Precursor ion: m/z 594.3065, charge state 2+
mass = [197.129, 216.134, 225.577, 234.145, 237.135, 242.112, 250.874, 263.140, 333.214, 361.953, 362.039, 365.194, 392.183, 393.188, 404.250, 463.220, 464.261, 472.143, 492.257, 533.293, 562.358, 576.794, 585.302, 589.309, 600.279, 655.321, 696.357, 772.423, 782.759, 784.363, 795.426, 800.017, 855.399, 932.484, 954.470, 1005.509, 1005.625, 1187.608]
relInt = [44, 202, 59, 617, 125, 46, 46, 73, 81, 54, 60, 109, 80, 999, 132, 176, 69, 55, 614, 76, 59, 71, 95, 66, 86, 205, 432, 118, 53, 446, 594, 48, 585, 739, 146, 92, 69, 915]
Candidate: [Formyl]-NIHVYEAVSK (90%)
Modified residues: formylation on the N-terminus | Mass error: +0.2 ppm | Matched intensity: 88% | Backbone bonds with an ion: 7 of 9 | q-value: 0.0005 | Order taken from the database: N1-I2, S9-K10
Annotation: 216.134 [y(2)-18]; 234.145 [y(2)]; 237.135 [internal HV]; 263.140 [internal VY]; 333.214 [y(3)]; 365.194 [a(3)]; 392.183 [internal VYE]; 393.188 [b(3)]; 404.250 [y(4)]; 463.220 [internal VYEA]; 464.261 [a(4)]; 492.257 [b(4)]; 533.293 [y(5)]; 585.302 [parent-18^2+]; 655.321 [b(5)]; 696.357 [y(6)]; 784.363 [b(6)]; 795.426 [y(7)]; 855.399 [b(7)]; 932.484 [y(8)]; 954.470 [b(8)]; 1187.608 [parent]

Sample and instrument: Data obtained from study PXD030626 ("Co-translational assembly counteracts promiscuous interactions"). Taxon: Saccharomyces cerevisiae. Sample conditions: material: affinity pull-down eluate. The digestion used trypsin. Measurements were performed with Orbitrap Fusion Lumos as the instrument. Fragment peaks have been charge-reduced to 1+ wherever their charge could be determined.